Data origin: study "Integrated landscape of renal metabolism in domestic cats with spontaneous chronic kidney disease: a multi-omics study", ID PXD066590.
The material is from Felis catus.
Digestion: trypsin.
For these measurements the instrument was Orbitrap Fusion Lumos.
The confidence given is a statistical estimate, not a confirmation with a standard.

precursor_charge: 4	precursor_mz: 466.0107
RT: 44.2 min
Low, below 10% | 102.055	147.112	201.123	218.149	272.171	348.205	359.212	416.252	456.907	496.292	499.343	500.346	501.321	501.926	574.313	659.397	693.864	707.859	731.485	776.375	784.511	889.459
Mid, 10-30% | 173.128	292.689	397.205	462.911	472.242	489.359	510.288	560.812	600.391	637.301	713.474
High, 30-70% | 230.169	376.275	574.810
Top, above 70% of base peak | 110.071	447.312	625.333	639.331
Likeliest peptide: (tmt)-EYDRLLEEHAK(tmt) (confident, 99%)
Mods: a TMT 6/10/11-plex tag on the N-terminus and a TMT 6/10/11-plex tag on K11 | Elemental formula: C77[13C]8H135N19[15N]2O25 | Error: -0.5 ppm | Backbone bonds with an ion: 8 of 10 | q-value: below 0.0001 | Stretches of unproven order: Y2-D3
Peak identities: 102.06 = E immonium; 110.07 = H immonium; 230.17 = tag ion; 292.69 = y3 2+; 348.21 = y4-H2O 2+; 359.21 = b1; 376.28 = y1; 397.21 = b4 2+; 447.31 = y2; 472.24 = b9 3+; 510.29 = b6 2+; 574.81 = b7 2+; 637.30 = b3; 639.33 = b8 2+; 707.86 = b9 2+; 776.38 = b4-NH3; 889.46 = b5-NH3